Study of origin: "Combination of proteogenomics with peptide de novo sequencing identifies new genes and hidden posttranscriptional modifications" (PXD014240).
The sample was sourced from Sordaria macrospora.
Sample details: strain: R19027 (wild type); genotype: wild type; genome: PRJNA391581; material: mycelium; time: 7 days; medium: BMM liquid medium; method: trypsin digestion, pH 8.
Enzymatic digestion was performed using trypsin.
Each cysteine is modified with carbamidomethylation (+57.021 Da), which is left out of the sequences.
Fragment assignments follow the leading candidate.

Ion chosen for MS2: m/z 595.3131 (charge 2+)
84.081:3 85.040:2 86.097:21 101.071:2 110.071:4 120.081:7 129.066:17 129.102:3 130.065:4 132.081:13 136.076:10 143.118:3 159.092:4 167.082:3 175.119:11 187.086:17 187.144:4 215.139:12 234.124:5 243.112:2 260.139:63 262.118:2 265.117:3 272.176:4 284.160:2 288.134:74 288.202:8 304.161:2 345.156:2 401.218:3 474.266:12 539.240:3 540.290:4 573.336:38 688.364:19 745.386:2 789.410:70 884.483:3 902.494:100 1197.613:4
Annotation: 175.119 = y1, 304.161 = y2, 474.266 = y4, 573.336 = y5, 688.364 = y6, 789.410 = y7, 902.494 = y8, 288.134 = b2, 401.218 = b3, 884.483 = y8-H2O, 260.139 = a2, 187.144 = int IT-CO, 215.139 = int IT, 86.097 = imm L/I, 159.092 = imm W
Suggested sequence: TWITDVGIER
ID confidence: 0.99
Modified residues: none; Molecular formula: C53H84N14O17; Bonds covered: 7 of 9; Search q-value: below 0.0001; Source protein: Uncharacterized protein (SMACR_03336, A0A8S8ZG01); Location: 1015-1024; Taxon: Sordaria macrospora; Precursor neutral mass: 1188.612 Da